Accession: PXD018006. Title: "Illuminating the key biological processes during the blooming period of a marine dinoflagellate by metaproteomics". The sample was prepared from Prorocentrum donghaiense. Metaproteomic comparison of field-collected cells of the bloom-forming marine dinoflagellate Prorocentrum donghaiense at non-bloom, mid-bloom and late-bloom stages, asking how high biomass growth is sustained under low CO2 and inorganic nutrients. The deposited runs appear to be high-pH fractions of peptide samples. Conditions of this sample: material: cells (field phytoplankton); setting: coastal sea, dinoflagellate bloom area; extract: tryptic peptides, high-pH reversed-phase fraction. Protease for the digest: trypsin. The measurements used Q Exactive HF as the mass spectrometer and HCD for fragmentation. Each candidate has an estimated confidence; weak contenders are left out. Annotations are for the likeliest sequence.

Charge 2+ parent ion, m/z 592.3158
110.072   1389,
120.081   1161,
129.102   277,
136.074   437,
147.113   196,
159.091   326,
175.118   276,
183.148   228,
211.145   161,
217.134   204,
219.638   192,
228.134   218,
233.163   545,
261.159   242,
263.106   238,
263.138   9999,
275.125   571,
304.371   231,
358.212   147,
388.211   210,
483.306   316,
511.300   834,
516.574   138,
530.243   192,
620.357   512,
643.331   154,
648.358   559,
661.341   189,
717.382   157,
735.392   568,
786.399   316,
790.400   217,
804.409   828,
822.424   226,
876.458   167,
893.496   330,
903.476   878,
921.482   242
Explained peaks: {"263.14": "y2", "261.16": "b2", "511.30": "b4", "648.36": "b5", "735.39": "b6", "822.42": "b7", "717.38": "b6-H2O", "804.41": "b7-H2O", "903.48": "b8-H2O", "233.16": "a2", "483.31": "a4", "275.13": "HH internal", "110.07": "H immonium", "120.08": "F immonium"}
Rank 1: IFLHHSSVPF
Est. probability: 99%
Chemical formula: C58H82N14O13; Theoretical neutral mass: 1182.6186 Da; Precursor error: -1.3 ppm; Share of listed intensity explained: 76%; Bonds covered: 6 of 9; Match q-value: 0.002; Measured neutral mass: 1182.617 Da; Termini: one end was not made by the enzyme; Order taken from the database: I1-F2, L3-H4, P9-F10